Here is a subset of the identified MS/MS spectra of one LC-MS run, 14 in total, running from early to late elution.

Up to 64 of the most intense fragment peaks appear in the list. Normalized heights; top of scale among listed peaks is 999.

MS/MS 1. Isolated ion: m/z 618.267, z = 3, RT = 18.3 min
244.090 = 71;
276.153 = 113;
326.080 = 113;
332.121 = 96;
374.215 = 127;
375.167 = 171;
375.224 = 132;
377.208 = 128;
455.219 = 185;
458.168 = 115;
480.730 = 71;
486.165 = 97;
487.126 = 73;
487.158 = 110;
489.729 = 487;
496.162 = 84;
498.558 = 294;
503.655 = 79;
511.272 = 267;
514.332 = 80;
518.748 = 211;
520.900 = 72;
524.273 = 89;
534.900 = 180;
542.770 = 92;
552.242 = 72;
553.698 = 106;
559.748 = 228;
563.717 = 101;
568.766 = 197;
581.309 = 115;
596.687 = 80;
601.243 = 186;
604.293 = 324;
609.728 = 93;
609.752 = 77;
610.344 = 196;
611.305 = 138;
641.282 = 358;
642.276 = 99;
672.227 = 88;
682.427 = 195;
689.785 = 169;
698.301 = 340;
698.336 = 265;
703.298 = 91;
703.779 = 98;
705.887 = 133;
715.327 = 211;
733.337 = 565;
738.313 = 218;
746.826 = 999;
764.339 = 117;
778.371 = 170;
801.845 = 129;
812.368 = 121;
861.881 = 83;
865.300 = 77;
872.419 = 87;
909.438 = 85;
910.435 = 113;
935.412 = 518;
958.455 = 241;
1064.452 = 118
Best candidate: MTQPNYC(+57.02)SC(+57.02)TVHQAR, probability 99%
Matched intensity: 31%; Cleavages seen: 8 of 14
Explained peaks:
y3: 374.215
y4: 511.272
y5: 610.344
y8: 958.455
y9 2+: 559.748
y10 2+: 641.282
y11 2+: 698.301
y12 2+: 746.826
y11-NH3 2+: 689.785
y12-NH3 2+: 738.313
y13-H2O 2+: 801.845
PNY internal: 375.167

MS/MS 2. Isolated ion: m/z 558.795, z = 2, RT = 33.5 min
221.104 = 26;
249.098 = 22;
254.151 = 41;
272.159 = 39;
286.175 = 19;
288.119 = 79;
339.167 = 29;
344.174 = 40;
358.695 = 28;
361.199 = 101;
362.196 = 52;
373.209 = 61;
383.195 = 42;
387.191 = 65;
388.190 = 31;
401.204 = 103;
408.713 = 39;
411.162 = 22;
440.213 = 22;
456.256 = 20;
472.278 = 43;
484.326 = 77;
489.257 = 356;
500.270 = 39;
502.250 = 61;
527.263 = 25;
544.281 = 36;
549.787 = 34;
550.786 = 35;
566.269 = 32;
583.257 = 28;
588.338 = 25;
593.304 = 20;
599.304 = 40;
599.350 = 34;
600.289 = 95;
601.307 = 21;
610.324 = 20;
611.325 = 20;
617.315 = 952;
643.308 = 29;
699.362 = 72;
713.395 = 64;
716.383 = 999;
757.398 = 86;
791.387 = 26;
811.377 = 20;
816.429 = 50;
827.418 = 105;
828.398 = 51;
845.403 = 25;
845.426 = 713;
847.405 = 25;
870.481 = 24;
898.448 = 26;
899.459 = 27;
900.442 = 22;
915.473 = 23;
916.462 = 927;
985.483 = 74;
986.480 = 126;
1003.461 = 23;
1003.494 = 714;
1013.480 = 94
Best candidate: LSAEVQQWR, probability 99%
Matched intensity: 82%; Cleavages seen: 7 of 8
Explained peaks:
y2: 361.199
y3: 489.257
y4: 617.315
y5: 716.383
y5 2+: 358.695
y6: 845.426
y7: 916.462
y8: 1003.494
y8 2+: 502.250
b3: 272.159
b4: 401.204
b5: 500.270
y2-NH3: 344.174
y4-H2O: 599.304
y4-NH3: 600.289
y5-NH3: 699.362
y6-H2O: 827.418
y6-NH3: 828.398
y7-H2O: 898.448
y8-H2O: 985.483
b3-H2O: 254.151
b4-H2O: 383.195
b6-H2O: 610.324
a4: 373.209
a5: 472.278
precursor-H2O 2+: 549.787
SAE internal: 288.119
y7-H2O M+1: 899.459

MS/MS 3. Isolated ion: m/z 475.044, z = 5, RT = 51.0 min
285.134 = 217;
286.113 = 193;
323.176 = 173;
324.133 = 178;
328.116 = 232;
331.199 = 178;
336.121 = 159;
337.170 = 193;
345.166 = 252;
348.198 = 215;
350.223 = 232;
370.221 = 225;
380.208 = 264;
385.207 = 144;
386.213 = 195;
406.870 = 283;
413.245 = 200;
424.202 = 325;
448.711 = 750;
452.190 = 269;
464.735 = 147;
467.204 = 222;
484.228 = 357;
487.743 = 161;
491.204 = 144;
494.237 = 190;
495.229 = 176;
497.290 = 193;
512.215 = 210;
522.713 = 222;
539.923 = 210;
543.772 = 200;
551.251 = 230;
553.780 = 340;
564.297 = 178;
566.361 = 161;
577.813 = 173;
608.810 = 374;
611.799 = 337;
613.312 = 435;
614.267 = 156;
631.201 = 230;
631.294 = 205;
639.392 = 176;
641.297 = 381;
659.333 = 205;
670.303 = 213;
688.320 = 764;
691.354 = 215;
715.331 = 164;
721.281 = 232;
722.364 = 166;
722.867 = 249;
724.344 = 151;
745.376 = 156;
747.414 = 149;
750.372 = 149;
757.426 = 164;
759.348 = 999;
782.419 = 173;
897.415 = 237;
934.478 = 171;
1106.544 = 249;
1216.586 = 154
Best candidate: FLVHFIGDAHQPLHAGFHGDR, probability 90%
Matched intensity: 38%; Cleavages seen: 9 of 20
Explained peaks:
y4: 484.228
y5: 631.294
y6: 688.320
y7: 759.348
y8 2+: 448.711
y9 3+: 337.170
y10: 1106.544
y10 2+: 553.780
b4: 497.290
b6: 757.426
y4-NH3: 467.204
y5-NH3: 614.267
y6-H2O: 670.303
y11-H2O: 1216.586
y11-H2O 2+: 608.810
b6-H2O 2+: 370.221
DAH internal: 324.133
DAHQ internal: 452.190

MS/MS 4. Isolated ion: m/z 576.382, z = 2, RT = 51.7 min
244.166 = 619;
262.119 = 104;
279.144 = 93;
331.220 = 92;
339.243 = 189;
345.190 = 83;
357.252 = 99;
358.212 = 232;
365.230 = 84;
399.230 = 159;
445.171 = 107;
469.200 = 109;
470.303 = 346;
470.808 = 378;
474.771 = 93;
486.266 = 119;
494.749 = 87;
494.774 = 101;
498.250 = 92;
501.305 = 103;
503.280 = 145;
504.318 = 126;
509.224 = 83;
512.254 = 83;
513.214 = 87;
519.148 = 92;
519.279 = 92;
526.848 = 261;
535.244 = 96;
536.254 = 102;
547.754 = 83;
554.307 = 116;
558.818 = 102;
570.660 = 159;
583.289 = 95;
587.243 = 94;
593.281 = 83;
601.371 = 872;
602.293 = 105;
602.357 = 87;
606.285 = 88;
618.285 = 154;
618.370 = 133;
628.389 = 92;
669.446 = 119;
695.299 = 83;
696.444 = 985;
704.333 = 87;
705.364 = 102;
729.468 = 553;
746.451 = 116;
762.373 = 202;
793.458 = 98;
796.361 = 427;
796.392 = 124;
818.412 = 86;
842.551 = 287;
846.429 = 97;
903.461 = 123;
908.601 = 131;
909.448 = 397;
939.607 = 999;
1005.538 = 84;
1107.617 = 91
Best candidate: VLPIKPFLPK, probability 99%
Matched intensity: 49%; Cleavages seen: 8 of 9
Explained peaks:
y2: 244.166
y3: 357.252
y4: 504.318
y5: 601.371
y6: 729.468
y7: 842.551
y8: 939.607
y8 2+: 470.303
y9 2+: 526.848
b8: 908.601
PFL internal: 358.212
PIKPFL internal: 696.444
y8 2+ M+1: 470.808

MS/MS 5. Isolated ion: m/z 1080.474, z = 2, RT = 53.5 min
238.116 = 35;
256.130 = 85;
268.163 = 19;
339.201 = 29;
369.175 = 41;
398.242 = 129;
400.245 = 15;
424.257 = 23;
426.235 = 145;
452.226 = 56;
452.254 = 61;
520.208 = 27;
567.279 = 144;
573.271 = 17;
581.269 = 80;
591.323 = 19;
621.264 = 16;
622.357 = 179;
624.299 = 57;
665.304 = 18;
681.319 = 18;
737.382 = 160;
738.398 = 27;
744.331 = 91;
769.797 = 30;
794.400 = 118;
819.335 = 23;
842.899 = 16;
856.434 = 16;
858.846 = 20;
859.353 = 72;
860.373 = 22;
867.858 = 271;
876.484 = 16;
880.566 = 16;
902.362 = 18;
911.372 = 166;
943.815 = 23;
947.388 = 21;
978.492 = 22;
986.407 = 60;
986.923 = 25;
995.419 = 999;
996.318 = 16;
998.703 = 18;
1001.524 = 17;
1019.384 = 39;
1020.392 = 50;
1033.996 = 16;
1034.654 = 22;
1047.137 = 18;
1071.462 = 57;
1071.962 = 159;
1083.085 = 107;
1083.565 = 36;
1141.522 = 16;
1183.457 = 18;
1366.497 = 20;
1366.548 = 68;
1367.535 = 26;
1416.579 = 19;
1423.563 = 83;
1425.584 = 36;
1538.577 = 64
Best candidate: GIPASPVNGPSYC(+57.02)DYEYDR, probability 99%
Matched intensity: 62%; Cleavages seen: 9 of 18
Explained peaks:
y7: 1020.392
y8: 1183.457
y10: 1367.535
y12: 1538.577
y12 2+: 769.797
y13 2+: 819.335
y14 2+: 867.858
y15 2+: 911.372
y17 2+: 995.419
b3: 268.163
b4: 339.201
b5: 426.235
b7: 622.357
y14-H2O 2+: 858.846
y14-NH3 2+: 859.353
y15-H2O 2+: 902.362
y17-H2O 2+: 986.407
y17-NH3 2+: 986.923
a5: 398.242
precursor-H2O 2+: 1071.462
precursor-NH3 2+: 1071.962
PAS internal: 256.130
PASPV internal: 452.254

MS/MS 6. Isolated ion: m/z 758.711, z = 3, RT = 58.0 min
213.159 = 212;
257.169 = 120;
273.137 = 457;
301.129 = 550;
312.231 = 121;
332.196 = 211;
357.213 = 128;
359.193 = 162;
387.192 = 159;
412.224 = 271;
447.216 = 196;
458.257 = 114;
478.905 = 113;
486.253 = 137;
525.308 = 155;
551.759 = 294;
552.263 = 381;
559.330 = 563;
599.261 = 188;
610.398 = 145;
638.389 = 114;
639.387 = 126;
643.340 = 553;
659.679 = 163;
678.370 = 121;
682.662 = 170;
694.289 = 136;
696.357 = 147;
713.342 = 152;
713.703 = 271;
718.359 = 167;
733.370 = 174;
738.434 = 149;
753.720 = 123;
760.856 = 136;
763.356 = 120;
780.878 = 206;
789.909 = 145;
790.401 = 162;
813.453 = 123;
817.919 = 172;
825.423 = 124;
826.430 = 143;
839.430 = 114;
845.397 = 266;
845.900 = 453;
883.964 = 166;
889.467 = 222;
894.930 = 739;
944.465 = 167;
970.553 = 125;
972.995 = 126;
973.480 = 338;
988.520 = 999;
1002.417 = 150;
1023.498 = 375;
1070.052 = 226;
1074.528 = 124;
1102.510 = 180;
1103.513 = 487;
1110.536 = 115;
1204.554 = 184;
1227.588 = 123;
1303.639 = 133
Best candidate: VETGVVEGDEVSVHYDPMIAK, probability 90%
Matched intensity: 23%; Cleavages seen: 6 of 20
Explained peaks:
y5: 559.330
y14 2+: 780.878
y15 2+: 845.397
y16 2+: 894.930
y17 2+: 944.465
y19 2+: 1023.498
b4: 387.192
b5: 486.253
b7-H2O: 696.357
a4: 359.193
y15 2+ M+1: 845.900

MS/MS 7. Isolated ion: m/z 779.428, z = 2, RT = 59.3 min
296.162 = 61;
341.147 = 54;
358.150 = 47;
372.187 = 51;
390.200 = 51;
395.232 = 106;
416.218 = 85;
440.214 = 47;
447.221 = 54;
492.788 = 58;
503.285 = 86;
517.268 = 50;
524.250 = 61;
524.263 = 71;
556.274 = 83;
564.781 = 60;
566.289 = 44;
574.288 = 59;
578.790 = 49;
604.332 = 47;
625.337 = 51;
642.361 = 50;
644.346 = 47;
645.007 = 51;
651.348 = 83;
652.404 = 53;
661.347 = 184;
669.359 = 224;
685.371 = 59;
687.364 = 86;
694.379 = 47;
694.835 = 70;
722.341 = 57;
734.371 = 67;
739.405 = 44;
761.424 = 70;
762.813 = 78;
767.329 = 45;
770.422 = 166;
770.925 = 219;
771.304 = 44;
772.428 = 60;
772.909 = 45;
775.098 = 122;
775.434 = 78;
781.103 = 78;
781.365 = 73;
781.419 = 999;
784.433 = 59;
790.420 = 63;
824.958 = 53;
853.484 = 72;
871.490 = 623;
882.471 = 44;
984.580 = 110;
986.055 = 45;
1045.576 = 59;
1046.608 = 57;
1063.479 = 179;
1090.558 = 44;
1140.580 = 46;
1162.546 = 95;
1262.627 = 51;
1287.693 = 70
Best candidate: GLTSGGTLPLGTLEGGK, probability 99%
Matched intensity: 39%; Cleavages seen: 9 of 16
Explained peaks:
y4: 390.200
y5: 503.285
y6: 604.332
y7: 661.347
y9: 871.490
y10: 984.580
y10 2+: 492.788
y15 2+: 694.379
b5: 416.218
b7: 574.288
b8: 687.364
b9: 784.433
y4-H2O: 372.187
y9-H2O: 853.484
y15-H2O 2+: 685.371
b7-H2O: 556.274
b8-H2O: 669.359
precursor-H2O 2+: 770.422
precursor-NH3 2+: 770.925

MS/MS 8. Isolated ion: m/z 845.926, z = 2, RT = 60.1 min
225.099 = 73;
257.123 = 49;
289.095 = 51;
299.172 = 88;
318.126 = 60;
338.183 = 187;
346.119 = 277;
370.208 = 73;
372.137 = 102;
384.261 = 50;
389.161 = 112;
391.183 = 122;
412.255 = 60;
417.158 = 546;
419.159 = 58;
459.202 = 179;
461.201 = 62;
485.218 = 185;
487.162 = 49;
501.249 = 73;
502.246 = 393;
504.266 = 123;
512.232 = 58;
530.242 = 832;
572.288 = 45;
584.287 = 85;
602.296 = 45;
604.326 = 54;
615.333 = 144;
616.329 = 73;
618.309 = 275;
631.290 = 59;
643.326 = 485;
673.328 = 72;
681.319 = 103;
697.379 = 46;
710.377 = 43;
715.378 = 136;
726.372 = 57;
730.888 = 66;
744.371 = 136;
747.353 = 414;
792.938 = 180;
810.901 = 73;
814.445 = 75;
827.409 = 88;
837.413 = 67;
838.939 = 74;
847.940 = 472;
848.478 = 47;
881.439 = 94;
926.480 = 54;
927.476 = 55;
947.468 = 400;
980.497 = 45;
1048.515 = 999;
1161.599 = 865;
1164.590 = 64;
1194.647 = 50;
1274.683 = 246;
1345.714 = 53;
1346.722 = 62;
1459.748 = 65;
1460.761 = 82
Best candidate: AC(+57.02)GGAIITTIENLDDK, probability 90%
Matched intensity: 58%; Cleavages seen: 7 of 15
Explained peaks:
y8: 947.468
y9: 1048.515
y10: 1161.599
y11: 1274.683
y12: 1345.714
y14: 1459.748
b3: 289.095
b4: 346.119
b5: 417.158
b6: 530.242
b7: 643.326
b8: 744.371
y10-H2O 2+: 572.288
b6-H2O: 512.232
b8-H2O: 726.372
b9-H2O: 827.409
a5: 389.161
a6: 502.246
precursor-NH3 2+: 837.413
GGAI internal: 299.172
y12 M+1: 1346.722
y14 M+1: 1460.761

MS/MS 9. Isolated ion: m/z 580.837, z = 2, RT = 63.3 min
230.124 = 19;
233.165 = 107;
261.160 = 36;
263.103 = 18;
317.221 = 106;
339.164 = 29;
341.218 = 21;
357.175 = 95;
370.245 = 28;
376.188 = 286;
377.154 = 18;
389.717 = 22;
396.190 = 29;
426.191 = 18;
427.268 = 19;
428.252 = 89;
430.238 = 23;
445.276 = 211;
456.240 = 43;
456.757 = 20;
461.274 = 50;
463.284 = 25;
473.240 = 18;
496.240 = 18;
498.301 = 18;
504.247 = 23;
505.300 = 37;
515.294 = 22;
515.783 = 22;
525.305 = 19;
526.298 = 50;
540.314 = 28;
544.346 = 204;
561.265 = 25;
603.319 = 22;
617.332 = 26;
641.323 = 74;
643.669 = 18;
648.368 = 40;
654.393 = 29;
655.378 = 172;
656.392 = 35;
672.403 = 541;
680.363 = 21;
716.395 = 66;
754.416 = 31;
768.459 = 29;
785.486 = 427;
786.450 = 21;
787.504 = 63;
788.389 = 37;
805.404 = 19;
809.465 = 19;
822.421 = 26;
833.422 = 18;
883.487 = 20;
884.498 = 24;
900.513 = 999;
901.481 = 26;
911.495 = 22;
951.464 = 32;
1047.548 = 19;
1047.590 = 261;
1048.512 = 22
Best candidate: LFDIQVQGIK, probability 99%
Matched intensity: 77%; Cleavages seen: 8 of 9
Explained peaks:
y3: 317.221
y4: 445.276
y5: 544.346
y6: 672.403
y7: 785.486
y8: 900.513
y9: 1047.590
b2: 261.160
b3: 376.188
b5: 617.332
b6: 716.395
b8: 901.481
y4-H2O: 427.268
y4-NH3: 428.252
y6-NH3: 655.378
y7-NH3: 768.459
y8-NH3: 883.487
y9-H2O 2+: 515.294
y9-NH3 2+: 515.783
a2: 233.165
FD internal: 263.103
IQV internal: 341.218
DIQ internal: 357.175
FDIQ internal: 504.247

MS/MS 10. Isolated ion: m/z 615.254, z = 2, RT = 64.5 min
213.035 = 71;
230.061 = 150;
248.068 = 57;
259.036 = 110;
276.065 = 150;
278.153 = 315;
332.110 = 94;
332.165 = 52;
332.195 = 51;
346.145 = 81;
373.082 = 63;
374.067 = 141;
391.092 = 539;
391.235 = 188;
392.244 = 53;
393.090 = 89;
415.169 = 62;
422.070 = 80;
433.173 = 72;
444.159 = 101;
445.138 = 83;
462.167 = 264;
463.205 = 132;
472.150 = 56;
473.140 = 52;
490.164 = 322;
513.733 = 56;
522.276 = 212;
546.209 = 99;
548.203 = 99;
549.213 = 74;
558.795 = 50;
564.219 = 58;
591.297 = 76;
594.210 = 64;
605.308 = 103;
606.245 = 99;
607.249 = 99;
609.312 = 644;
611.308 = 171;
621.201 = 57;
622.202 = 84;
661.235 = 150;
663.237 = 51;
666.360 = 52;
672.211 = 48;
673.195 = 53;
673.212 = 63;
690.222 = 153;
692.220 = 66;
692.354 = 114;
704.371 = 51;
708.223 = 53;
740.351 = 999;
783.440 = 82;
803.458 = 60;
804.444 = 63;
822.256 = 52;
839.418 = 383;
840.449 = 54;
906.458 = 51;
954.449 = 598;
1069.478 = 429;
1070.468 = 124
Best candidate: C(+57.02)DDVMSMLMK, probability 99%
Matched intensity: 65%; Cleavages seen: 8 of 9
Explained peaks:
y2: 278.153
y3: 391.235
y4: 522.276
y5: 609.312
y6: 740.351
y7: 839.418
y8: 954.449
y9: 1069.478
b2: 276.065
b3: 391.092
b4: 490.164
b5: 621.201
b6: 708.223
y5-H2O: 591.297
b3-H2O: 373.082
b4-H2O: 472.150
b6-H2O: 690.222
a2: 248.068
a4: 462.167
precursor-H2O 2+: 606.245
SML internal: 332.165
DVM internal: 346.145
DVMS internal: 433.173
MSML internal: 463.205

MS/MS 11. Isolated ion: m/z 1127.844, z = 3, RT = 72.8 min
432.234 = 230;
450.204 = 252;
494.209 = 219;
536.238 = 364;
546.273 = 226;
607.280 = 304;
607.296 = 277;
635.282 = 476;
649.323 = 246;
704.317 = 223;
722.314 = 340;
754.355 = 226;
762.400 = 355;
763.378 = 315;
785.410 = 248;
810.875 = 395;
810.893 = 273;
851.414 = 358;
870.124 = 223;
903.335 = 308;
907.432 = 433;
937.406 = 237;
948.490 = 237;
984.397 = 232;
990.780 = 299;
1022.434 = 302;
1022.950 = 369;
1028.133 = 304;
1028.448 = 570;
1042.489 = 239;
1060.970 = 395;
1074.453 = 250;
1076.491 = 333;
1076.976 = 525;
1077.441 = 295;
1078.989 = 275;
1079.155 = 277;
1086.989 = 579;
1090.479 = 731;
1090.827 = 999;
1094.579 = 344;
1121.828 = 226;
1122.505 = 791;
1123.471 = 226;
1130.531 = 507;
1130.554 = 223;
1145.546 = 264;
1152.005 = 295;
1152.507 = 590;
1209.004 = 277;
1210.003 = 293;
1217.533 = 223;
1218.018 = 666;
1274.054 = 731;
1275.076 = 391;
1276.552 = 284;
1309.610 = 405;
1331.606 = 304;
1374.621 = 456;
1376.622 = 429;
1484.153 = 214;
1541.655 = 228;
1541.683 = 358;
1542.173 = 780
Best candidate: LWDGYSLLMMQGNDHGYHQDLGSAGSC(+57.02)LQK, probability 90%
Matched intensity: 28%; Cleavages seen: 11 of 29
Explained peaks:
y7: 763.378
y9: 907.432
y15 2+: 810.875
y19 2+: 1022.434
y21 2+: 1152.005
y22 2+: 1217.533
y23 2+: 1274.054
y27 2+: 1484.153
y28 2+: 1541.683
b5: 635.282
b6: 722.314
b8: 948.490
y22-NH3 2+: 1209.004
b6-H2O: 704.317
precursor-H2O 3+: 1121.828
y21 2+ M+1: 1152.507
y28 2+ M+1: 1542.173

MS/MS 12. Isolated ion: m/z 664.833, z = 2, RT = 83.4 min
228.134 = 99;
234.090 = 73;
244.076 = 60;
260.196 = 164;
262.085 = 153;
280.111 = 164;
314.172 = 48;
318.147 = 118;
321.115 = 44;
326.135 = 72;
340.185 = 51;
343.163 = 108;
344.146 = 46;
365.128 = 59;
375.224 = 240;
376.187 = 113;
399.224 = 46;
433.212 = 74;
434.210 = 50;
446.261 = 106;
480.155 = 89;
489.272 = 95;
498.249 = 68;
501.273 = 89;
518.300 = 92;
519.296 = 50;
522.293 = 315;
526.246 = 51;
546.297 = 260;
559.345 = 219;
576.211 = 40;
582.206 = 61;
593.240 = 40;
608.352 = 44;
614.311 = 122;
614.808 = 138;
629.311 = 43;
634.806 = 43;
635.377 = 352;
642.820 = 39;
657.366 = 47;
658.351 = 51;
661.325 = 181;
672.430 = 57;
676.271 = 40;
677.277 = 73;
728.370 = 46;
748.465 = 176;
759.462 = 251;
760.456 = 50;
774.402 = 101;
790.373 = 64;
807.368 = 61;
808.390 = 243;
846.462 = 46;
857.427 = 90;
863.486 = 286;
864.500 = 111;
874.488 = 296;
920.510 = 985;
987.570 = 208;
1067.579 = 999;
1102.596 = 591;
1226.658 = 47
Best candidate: TC(+57.02)FGDLLFDIK, probability 99%
Matched intensity: 51%; Cleavages seen: 9 of 10
Explained peaks:
y2: 260.196
y3: 375.224
y4: 522.293
y5: 635.377
y6: 748.465
y7: 863.486
y8: 920.510
y9: 1067.579
y10 2+: 614.311
b2: 262.085
b7: 807.368
y7-NH3: 846.462
b2-H2O: 244.076
b6-H2O: 676.271
a2: 234.090
C(+57.02)FG internal: 365.128
LFD internal: 376.187
GDLL internal: 399.224
FGDL internal: 433.212
C(+57.02)FGD internal: 480.155
DLLF internal: 489.272
y10 2+ M+1: 614.808
Probable second peptide in the scan: NLDLDSIIAEVK, charge 2, m/z 665.37; its peaks: b2 228.134, b3 343.163, y4 446.261, y5 559.345, y6 672.430, y7 759.462, y8 874.488, y9 987.570, y10 1102.596

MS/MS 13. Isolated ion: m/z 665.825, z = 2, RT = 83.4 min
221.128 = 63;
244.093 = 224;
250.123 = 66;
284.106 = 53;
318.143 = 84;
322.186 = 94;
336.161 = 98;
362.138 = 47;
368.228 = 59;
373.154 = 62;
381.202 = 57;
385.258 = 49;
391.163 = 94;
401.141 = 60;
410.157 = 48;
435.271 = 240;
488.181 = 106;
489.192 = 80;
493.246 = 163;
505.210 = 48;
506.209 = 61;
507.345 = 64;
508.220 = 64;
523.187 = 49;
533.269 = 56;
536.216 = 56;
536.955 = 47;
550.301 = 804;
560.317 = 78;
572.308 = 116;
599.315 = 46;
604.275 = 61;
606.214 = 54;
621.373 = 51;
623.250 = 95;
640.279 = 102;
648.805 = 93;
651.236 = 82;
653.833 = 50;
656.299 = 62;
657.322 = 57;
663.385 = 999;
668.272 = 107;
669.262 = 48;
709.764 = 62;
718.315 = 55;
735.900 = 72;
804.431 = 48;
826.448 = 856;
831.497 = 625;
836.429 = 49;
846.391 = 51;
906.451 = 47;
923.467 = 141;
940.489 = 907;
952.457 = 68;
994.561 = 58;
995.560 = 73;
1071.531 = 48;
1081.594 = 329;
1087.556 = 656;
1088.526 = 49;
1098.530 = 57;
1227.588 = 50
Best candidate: DQFNYIDLFR, probability 99%
Matched intensity: 60%; Cleavages seen: 7 of 9
Explained peaks:
y2: 322.186
y3: 435.271
y4: 550.301
y5: 663.385
y6: 826.448
y7: 940.489
y8: 1087.556
b2: 244.093
b3: 391.163
b4: 505.210
b5: 668.272
y4-NH3: 533.269
y7-NH3: 923.467
y9-H2O 2+: 599.315
b3-H2O: 373.154
b4-NH3: 488.181
b5-NH3: 651.236
a5: 640.279
precursor-NH3 2+: 657.322

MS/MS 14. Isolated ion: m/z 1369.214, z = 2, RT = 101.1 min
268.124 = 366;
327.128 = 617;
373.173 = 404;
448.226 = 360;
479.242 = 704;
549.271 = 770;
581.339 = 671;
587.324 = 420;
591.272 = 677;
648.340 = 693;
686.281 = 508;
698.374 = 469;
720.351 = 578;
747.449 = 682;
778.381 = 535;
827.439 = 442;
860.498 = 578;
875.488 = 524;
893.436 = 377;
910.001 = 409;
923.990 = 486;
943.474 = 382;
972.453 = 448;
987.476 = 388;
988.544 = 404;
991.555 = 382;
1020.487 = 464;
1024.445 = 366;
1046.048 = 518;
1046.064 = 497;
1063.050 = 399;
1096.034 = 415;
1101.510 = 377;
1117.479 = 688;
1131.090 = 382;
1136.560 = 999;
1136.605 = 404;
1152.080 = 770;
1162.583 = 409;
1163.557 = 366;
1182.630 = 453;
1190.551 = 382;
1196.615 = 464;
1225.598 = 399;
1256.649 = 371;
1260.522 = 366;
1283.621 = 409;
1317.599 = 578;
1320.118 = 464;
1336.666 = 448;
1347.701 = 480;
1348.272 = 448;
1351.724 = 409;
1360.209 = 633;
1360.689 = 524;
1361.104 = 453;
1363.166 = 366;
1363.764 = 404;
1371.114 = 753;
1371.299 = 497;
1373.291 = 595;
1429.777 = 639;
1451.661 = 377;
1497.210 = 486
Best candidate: LFDKESNGLMSLAELTQVLVAMAEK, probability 90%
Matched intensity: 16%; Cleavages seen: 6 of 24
Explained peaks:
y5: 549.271
y6: 648.340
y8: 860.498
y9: 988.544
y17 2+: 923.990
b6: 720.351
b9-NH3: 987.476
precursor-H2O 2+: 1360.209
precursor-NH3 2+: 1360.689

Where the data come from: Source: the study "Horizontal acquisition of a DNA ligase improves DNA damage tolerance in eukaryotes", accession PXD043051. The biological material was derived from Adineta vaga. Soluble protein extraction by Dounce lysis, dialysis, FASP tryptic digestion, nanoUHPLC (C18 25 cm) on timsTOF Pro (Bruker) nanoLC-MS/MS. Recorded for this sample: material: whole animal soluble protein extract. Proteins were cut into peptides with trypsin. The instrument was timsTOF Pro.